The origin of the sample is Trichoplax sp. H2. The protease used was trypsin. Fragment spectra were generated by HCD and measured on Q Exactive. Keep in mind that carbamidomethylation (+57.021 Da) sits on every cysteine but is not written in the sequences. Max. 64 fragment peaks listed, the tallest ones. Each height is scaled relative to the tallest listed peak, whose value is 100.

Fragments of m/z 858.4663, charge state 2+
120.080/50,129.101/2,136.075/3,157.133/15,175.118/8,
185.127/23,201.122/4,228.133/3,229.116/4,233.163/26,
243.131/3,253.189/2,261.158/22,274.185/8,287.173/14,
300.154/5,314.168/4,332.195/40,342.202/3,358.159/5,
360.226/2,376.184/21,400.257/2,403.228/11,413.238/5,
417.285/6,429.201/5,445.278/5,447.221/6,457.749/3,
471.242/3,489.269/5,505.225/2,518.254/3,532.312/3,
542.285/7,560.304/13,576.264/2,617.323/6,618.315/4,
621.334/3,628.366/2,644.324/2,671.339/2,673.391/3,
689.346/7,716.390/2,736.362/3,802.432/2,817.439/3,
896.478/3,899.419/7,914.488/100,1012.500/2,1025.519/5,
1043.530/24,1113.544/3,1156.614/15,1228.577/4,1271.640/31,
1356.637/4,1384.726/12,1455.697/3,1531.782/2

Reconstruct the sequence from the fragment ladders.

Given a precursor m/z of 858.4663 and a charge of 2+, the neutral mass equals 1714.918 Da.

Here is the y series, read from the C-terminus and starting from water plus a proton (19.018):
y1 175.118: +156.100 = R
y2 274.185: +99.067 = V
y3 403.228: +129.043 = E
y4 518.254: +115.026 = D
y5 617.323: +99.069 = V
y6 716.390: +99.067 = V
y7 817.439: +101.049 = T
y8 914.488: +97.049 = P
y9 1043.530: +129.042 = E
y10 1156.614: +113.084 = L/I
y11 1271.640: +115.026 = D
y12 1384.726: +113.086 = L/I
y13 1531.782: +147.056 = F
From the final y ion to the whole peptide (MH+): 184.14 = an unread stretch

b fragments, read from the N-terminus, starting with one proton (1.007):
b2 185.127: +184.120 = a gap, perhaps A + L/I
b3 332.195: +147.068 = F
b4 445.278: +113.083 = L/I
b5 560.304: +115.026 = D
b6 673.391: +113.087 = L/I
b7 802.432: +129.041 = E

Result: [184.120 Da]FLDLEPTVVDEVR, incomplete where a mass is shown. I and L are not distinguished.

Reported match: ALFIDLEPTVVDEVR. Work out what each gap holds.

184.120 Da is AL, whose residues add up to 184.121.
Its calculated mass is 1714.914 Da, and the precursor gives 1714.918.

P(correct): 99%
Assigned peaks: 175.12 y1, 274.19 y2, 403.23 y3, 518.25 y4, 617.32 y5, 716.39 y6, 817.44 y7, 914.49 y8, 457.75 y8^2, 1043.53 y9, 1156.61 y10, 1271.64 y11, 1384.73 y12, 1531.78 y13, 185.13 b2, 332.20 b3, 445.28 b4, 560.30 b5, 673.39 b6, 802.43 b7, 896.48 y8-H2O, 1025.52 y9-H2O, 157.13 a2, 417.29 a4, 532.31 a5, 201.12 internal-TV, 229.12 internal-ID, 233.16 internal-LF-CO, 243.13 internal-LE, 261.16 internal-LF, 314.17 internal-VVD, 342.20 internal-IDL, 358.16 internal-DLE, 376.18 internal-FID, 471.24 internal-IDLE, 489.27 internal-LFID, 120.08 imm(F)